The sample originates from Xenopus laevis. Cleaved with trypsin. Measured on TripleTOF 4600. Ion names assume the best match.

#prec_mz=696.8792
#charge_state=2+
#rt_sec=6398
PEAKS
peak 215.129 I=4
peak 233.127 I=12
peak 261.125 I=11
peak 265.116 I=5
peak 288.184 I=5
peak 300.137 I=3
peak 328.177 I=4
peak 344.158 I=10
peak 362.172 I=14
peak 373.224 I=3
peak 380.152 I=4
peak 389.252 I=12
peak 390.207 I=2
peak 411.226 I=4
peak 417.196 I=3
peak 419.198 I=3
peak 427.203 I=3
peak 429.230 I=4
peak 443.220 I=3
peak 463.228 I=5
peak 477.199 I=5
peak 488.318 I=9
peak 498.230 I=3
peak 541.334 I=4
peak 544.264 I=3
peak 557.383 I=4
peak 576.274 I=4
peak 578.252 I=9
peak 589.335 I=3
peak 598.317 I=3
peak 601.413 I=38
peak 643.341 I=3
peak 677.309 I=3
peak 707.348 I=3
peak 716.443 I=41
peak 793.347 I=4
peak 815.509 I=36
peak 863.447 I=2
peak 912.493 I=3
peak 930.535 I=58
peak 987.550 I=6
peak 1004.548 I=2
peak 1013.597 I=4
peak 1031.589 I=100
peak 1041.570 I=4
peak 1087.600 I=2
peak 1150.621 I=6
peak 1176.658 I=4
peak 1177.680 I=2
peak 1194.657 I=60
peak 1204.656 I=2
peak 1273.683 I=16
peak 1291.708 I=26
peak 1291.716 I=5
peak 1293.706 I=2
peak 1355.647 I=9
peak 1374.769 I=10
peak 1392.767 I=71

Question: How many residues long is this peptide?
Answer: 12 residues.

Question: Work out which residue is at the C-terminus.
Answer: Residue: arginine (R).

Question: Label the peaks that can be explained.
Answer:
m/z 1031.589: y9
m/z 1194.657: y10
m/z 930.535: y8
m/z 716.443: y6
m/z 601.413: y5
m/z 815.509: y7
m/z 1291.708: y11
m/z 1273.683: y11-H2O
m/z 362.172: b3
m/z 389.252: y3
m/z 261.125: internal PY
m/z 344.158: b3-H2O
m/z 488.318: y4
m/z 578.252: b5
m/z 463.228: b4
m/z 1176.658: y10-H2O
m/z 380.152: internal YTD
m/z 576.274: internal PYTDV
m/z 677.309: b6
m/z 443.220: internal DVDL

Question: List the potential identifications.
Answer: TPYTDVDLVTIR - 0.99

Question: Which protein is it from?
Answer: Isocitrate dehydrogenase [NAD] subunit, mitochondrial (idh3a.L, A0A8J0URS2), residues 151 to 162 (other genes whose proteins hold it: 1).

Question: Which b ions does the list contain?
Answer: b3, b4, b5 and b6.

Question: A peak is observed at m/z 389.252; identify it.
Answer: The peak at m/z 389.252 is assigned to y3, which represents the last 3 residues (TIR), charge 1+.

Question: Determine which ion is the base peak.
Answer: m/z 1031.589 is identified as y9, representing the last 9 residues (TDVDLVTIR), charge 1+.